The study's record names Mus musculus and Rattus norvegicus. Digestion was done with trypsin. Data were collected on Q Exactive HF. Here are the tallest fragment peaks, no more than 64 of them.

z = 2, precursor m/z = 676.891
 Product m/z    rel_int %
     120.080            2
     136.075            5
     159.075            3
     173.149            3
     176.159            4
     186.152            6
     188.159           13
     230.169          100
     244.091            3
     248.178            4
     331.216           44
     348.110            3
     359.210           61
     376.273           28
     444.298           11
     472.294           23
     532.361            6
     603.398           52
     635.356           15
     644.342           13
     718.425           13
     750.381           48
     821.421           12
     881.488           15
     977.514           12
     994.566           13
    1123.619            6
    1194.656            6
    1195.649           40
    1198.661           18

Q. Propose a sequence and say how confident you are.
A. [TMT6plex]-ELYDAGVK[TMT6plex] (99%)

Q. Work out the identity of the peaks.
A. 230.169: intact tag, 359.210: b1, 603.398: y4, 750.381: b4, 331.216: a1, 376.273: y1, 472.294: b2, 881.488: y6, 635.356: b3, 718.425: y5, 994.566: y7, 821.421: b5, 977.514: b7, 444.298: a2, 532.361: y3, 136.075: Imm-Y, 244.091: int(DAG)

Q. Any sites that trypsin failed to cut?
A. There are none.

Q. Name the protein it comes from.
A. Annexin A2 (Anxa2, P07356, Mus musculus), residues 197 to 204; number of other genes with the same peptide: 1.

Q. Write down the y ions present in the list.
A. y1, y3, y4, y5, y6 and y7.